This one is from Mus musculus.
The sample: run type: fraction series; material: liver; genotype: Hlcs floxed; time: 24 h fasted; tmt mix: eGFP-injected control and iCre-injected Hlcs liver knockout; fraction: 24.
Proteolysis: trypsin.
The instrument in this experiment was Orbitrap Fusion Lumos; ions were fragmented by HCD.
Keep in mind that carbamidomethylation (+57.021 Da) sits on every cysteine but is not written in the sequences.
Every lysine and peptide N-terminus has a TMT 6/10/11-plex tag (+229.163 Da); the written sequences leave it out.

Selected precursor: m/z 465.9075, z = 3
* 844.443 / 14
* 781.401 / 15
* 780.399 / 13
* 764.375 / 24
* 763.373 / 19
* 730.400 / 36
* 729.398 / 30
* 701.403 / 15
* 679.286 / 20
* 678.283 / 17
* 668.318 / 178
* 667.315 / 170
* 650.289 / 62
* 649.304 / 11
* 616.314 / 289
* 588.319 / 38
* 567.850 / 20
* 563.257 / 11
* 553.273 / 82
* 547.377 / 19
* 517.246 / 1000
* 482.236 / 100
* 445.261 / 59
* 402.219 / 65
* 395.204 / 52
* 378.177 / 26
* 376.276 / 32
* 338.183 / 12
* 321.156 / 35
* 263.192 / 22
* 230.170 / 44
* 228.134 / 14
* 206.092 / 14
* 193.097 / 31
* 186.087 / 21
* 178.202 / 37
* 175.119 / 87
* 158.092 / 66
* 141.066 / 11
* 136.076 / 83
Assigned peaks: y1 +R (175.12); y2 +Y (338.18); y3 +G (395.20); y4 +S (482.24); y5 +A (553.27); y6 +N (667.32); y7 +I (780.40); b2 +GD (402.22); b3 +D (517.25); b4 +V (616.31); b5 +I (729.40); y1-NH3 (158.09); y2-NH3 (321.16); y3-NH3 (378.18); y6-H2O (649.30); y6-NH3 (650.29); y7-NH3 (763.37); a4 (588.32); a5 (701.40); internal NA (186.09); internal IN (228.13); imm. Y (136.08); cleaved tag (230.17)
Peptide call: GDDVINASGYR
Estimated probability: 0.99
Alternatives: none in contention
Mods: only the fixed ones; Formula: C56[13C]4H95N16[15N]O21; Theoretical neutral mass: 1394.6993 Da; Precursor error: +1.0 ppm; Explained intensity: 81%; Bonds covered: 9 of 10; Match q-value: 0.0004; Residues the ladder does not order: G1-D2